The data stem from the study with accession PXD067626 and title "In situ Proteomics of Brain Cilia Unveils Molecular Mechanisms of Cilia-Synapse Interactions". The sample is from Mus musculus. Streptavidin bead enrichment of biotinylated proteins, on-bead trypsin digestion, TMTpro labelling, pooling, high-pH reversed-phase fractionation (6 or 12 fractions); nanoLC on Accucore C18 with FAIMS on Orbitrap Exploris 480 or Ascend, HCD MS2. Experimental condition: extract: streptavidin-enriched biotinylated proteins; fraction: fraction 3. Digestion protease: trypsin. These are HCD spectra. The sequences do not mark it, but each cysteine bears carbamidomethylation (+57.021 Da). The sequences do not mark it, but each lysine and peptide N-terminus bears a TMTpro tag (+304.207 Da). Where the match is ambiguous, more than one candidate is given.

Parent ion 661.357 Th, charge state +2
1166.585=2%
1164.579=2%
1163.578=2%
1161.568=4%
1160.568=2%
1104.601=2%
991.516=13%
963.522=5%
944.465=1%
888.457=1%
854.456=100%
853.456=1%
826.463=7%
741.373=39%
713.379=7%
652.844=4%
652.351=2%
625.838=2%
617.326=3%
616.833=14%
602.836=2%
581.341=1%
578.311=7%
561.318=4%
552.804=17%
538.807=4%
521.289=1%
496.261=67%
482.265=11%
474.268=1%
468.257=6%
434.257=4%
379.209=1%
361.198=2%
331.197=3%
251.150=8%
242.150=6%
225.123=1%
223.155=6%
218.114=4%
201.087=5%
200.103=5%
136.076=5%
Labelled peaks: 136.076 is Y immonium, 200.103 is y2-H2O, 201.087 is y2-NH3, 218.114 is y2, 223.155 is int LH-CO, 242.150 is int IQ, 251.150 is int LH, 331.197 is y3, 379.209 is int HIQ, 434.257 is b1, 468.257 is y4, 496.261 is b6++, 521.289 is b2, 552.804 is b7++, 578.311 is b3, 581.341 is y5, 616.833 is b8++, 652.351 is prec-H2O++, 652.844 is prec-NH3++, 713.379 is a4, 741.373 is b4, 826.463 is a5, 854.456 is b5, 888.457 is y8, 963.522 is a6, 991.516 is b6, 1104.601 is b7
Top candidate: ESGYLHIQA (confident, 99%)
PTMs: only the fixed ones
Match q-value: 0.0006
Protein match: Epoxide hydrolase 1 (Ephx1, Q9D379)
Protein's organism: Mus musculus
Measured neutral mass: 1320.699 Da
Cleavage: one end was not made by the enzyme